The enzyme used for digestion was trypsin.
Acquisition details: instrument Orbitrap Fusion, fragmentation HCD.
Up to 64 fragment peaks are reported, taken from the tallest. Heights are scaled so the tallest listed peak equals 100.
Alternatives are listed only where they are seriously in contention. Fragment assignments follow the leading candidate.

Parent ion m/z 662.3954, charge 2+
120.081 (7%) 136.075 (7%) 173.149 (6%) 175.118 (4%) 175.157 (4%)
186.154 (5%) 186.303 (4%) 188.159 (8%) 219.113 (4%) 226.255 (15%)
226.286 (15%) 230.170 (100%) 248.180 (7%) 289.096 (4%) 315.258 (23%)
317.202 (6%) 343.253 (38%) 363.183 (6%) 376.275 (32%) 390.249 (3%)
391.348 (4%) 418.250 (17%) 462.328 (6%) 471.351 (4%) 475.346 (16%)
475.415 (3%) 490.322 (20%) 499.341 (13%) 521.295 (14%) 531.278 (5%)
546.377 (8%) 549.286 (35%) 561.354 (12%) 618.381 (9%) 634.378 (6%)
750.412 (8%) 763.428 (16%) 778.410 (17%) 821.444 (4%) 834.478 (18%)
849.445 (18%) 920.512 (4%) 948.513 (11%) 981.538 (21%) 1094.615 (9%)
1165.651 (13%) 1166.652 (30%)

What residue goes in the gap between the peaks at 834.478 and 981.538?
The peaks are 147.060 apart, matching phenylalanine (F) with residue mass 147.068.

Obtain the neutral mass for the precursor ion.
1322.776 Da, from (m/z − 1.00728) × 2.

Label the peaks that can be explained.
mz,ion
376.28,y1 +K[+229.1629]
475.35,y2 +V
546.38,y3 +A
763.43,y5 +GC[+57.0215]
834.48,y6 +A
981.54,y7 +F
343.25,b1 +[+229.1629]-L
490.32,b2 +F
561.35,b3 +A
618.38,b4 +G
778.41,b5 +C[+57.0215]
849.45,b6 +A
948.51,b7 +V
315.26,a1
462.33,a2
750.41,a5
219.11,internal FA
289.10,internal AGC[+57.0215]
120.08,immonium F
230.17,tag ion

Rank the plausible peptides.
[+229.1629]-LFAGC[+57.0215]AVK[+229.1629], probability 99%